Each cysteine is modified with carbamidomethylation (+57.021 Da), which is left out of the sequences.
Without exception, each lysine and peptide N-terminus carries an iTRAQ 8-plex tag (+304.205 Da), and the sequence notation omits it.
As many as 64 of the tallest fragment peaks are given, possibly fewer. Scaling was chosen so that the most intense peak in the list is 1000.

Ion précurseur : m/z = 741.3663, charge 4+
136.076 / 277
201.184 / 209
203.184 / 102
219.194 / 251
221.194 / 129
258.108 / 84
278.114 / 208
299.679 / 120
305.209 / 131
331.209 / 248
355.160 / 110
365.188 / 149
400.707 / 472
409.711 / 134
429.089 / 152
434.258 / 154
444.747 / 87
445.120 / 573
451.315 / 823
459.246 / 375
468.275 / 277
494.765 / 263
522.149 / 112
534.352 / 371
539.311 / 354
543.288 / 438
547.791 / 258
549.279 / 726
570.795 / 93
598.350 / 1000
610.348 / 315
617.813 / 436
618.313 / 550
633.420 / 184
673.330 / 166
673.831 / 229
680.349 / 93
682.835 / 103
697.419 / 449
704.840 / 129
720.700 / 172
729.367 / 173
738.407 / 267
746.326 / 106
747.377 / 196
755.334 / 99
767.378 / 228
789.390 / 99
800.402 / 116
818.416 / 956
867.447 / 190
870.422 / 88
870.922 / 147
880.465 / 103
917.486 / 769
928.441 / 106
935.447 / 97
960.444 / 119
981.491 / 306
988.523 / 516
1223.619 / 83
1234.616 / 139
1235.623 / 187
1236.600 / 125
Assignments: 331.209 is y3; 543.288 is y5; 680.349 is y6; 767.378 is y7; 880.465 is y8; 1234.616 is y11; 617.813 is y11++; 870.422 is y15++; 468.275 is b1; 539.311 is b2; 610.348 is b3; 738.407 is b4; 867.447 is b5; 981.491 is b6; 1223.619 is b8; 673.330 is y12-H2O++; 355.160 is int(EPQ); 136.076 is imm. Y; 305.209 is cleaved tag; 618.313 is y11++ isotope; 673.831 is y12-H2O++ isotope; 870.922 is y15++ isotope; 1235.623 is y11 isotope
Best match: YAAQENLEYNVEPQEISHPDVGR [high]
Modifications: only the fixed ones
Molecular formula: C122[13C]7H196N35[15N]O44
Bond coverage: 13 of 22
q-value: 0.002
Protein match: F-box only protein 21 (Predicted) (Fbxo21, A6J1M6)
Position in protein: 567-589

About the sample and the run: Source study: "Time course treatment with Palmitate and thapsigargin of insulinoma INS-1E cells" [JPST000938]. Taxon: Rattus rattus. Recorded for this sample: material: INS-1E insulinoma cells; strain: INS-1E. The digesting enzyme was trypsin. Setup: LTQ Orbitrap Velos, HCD.